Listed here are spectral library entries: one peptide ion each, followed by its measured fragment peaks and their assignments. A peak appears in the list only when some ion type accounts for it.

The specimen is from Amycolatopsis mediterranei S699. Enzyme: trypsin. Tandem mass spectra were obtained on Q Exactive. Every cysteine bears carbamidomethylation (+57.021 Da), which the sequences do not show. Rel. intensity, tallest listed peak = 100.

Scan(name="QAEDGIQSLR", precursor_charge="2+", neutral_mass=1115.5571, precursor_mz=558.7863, mz=np.array([84.045, 86.097, 101.071, 102.055, 143.118, 145.061, 158.092, 171.113, 172.108, 173.055, 173.128, 175.119, 182.092, 183.076, 200.102, 201.088, 201.123, 214.155, 242.150, 245.077, 284.088, 288.202, 302.097, 311.134, 312.119, 329.145, 358.206, 375.235, 426.163, 427.146, 484.166, 485.281, 486.269, 503.294, 549.780, 616.379, 656.377, 673.398, 770.415, 788.426, 917.469, 988.509]), intensity=np.array([19, 43, 15, 29, 28, 2, 2, 2, 22, 2, 2, 37, 26, 24, 20, 2, 3, 2, 6, 7, 12, 9, 12, 12, 11, 9, 3, 45, 15, 7, 19, 3, 17, 72, 100, 16, 2, 69, 3, 61, 55, 16]), ann=["Imm-E-H2O", "Imm-L/I", "a1", "Imm-E", "int. GI-CO", "int. DG-CO", "y1-NH3", "int. GI", "a2", "int. DG", "int. SL-CO", "y1", "b2-H2O", "b2-NH3", "b2", "int. AE", "int. SL", "int. IQ-CO", "int. IQ", "int. ED", "int. EDG-H2O", "y2", "int. EDG", "b3-H2O", "b3-NH3", "b3", "y3-NH3", "y3", "b4-H2O", "b4-NH3", "b5-NH3", "y4-H2O", "y4-NH3", "y4", "precursor-H2O²⁺", "y5", "y6-NH3", "y6", "y7-H2O", "y7", "y8", "y9"])
Confidence: near certain, 99%